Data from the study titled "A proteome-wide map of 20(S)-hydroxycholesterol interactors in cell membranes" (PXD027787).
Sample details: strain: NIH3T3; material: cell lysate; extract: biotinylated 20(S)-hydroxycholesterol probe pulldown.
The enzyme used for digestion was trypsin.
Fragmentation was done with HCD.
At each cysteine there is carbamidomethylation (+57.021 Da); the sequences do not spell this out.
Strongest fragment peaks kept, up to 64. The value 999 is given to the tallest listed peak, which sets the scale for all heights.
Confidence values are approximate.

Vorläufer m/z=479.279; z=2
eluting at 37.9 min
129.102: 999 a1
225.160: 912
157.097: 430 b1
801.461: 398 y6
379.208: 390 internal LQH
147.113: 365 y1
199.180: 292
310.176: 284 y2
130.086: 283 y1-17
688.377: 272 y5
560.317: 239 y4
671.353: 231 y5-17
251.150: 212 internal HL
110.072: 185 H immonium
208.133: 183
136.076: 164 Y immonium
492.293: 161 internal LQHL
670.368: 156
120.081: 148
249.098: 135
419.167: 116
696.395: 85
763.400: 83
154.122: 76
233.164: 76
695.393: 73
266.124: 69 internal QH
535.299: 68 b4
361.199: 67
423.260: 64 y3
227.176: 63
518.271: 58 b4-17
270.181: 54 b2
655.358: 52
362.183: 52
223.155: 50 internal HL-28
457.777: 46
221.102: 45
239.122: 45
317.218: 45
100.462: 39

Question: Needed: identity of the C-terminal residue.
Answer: That is lysine (K).

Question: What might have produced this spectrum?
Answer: {"(+43.01)-LLQHLYK": "85%", "none of these": "15%"}